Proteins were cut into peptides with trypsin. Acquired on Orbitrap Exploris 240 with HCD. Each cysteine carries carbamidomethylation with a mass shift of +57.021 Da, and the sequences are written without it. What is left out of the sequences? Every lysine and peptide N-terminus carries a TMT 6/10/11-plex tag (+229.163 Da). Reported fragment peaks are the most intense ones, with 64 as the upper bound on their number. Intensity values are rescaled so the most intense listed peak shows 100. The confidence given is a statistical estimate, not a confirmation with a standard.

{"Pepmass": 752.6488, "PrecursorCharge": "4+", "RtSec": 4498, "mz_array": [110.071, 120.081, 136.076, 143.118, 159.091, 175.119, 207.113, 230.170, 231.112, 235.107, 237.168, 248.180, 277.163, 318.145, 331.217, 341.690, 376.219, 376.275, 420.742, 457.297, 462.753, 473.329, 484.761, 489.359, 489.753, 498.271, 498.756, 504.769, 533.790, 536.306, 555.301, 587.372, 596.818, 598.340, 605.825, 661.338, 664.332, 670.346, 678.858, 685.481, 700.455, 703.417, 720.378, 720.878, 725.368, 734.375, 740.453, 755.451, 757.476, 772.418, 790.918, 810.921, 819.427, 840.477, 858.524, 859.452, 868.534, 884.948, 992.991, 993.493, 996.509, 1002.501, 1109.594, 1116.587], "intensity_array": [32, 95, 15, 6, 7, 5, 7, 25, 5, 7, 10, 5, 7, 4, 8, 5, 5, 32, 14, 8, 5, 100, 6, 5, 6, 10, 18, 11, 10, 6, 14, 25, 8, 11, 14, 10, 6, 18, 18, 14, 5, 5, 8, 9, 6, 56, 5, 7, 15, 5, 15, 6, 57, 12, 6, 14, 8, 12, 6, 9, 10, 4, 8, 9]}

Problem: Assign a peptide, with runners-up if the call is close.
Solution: TPGTWSHITEQIGMFSFTGLNPK [very high, 99%]

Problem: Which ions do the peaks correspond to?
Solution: 110.071 [imm H] | 120.081 [imm F] | 159.091 [imm W] | 207.113 [internal FS-28] | 230.170 [intact tag] | 235.107 [internal FS] | 237.168 [y2^2+] | 331.217 [b1] | 376.275 [y1] | 457.297 [a3] | 473.329 [y2] | 489.753 [b7-18^2+] | 498.756 [b7^2+] | 555.301 [b8^2+] | 587.372 [y3] | 596.818 [b9-18^2+] | 605.825 [b9^2+] | 661.338 [b10-18^2+] | 670.346 [b10^2+] | 700.455 [y4] | 725.368 [b11-18^2+] | 734.375 [b11^2+] | 740.453 [y5-17] | 757.476 [y5] | 772.418 [b5] | 790.918 [b12^2+] | 810.921 [b13-17^2+] | 819.427 [b13^2+] | 858.524 [y6] | 859.452 [b6] | 884.948 [b14^2+] | 992.991 [b16-18^2+] | 993.493 [b16-17^2+] | 996.509 [b7] | 1109.594 [b8]

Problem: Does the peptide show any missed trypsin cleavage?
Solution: None present.